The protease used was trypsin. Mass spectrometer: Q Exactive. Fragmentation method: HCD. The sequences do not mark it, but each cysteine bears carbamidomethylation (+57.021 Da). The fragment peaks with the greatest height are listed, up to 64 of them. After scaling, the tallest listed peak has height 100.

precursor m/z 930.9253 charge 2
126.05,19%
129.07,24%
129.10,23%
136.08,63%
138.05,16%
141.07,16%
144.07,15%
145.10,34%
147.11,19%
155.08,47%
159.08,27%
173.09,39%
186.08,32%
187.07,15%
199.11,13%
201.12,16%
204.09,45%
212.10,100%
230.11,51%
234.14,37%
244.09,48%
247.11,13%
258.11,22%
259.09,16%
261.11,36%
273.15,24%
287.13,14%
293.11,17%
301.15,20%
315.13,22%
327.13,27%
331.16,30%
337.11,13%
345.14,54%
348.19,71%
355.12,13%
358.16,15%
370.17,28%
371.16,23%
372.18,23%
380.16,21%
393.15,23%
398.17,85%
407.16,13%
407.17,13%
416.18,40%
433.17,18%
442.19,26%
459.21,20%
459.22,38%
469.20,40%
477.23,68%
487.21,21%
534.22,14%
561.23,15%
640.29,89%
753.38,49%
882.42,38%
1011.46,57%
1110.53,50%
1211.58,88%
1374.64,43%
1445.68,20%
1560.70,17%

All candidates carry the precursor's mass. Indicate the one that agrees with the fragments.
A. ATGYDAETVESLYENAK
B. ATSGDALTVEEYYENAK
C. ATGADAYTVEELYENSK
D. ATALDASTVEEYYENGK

ATGADAYTVEELYENSK, candidate C. Matching the b and y ions to the spectrum gives 4 for A, 2 for B, 18 for C and 2 for D.

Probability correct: 0.99
Labelled peaks: 129.07 int. GA, 129.10 y1-H2O+, 136.08 imm. Y, 141.07 int. TG-H2O, 145.10 a2+, 147.11 y1+, 155.08 b2-H2O+, 159.08 int. TG, 173.09 b2+, 187.07 int. AD, 201.12 int. TV, 212.10 b3-H2O+, 230.11 b3+, 234.14 y2+, 244.09 int. EN, 258.11 int. ADA, 259.09 int. EE, 273.15 a4+, 293.11 int. YE, 301.15 b4+, 315.13 int. GADA, 331.16 y3-NH3+, 345.14 int. TGAD, 348.19 y3+, 358.16 int. VEE, 372.18 int. EEL, 398.17 b5-H2O+, 407.16 int. YEN, 416.18 b5+, 459.21 int. TVEE, 459.22 y4-H2O+, 469.20 b6-H2O+, 477.23 y4+, 487.21 b6+, 640.29 y5+, 753.38 y6+, 882.42 y7+, 1011.46 y8+, 1110.53 y9+, 1211.58 y10+, 1374.64 y11+, 1445.68 y12+, 1560.70 y13+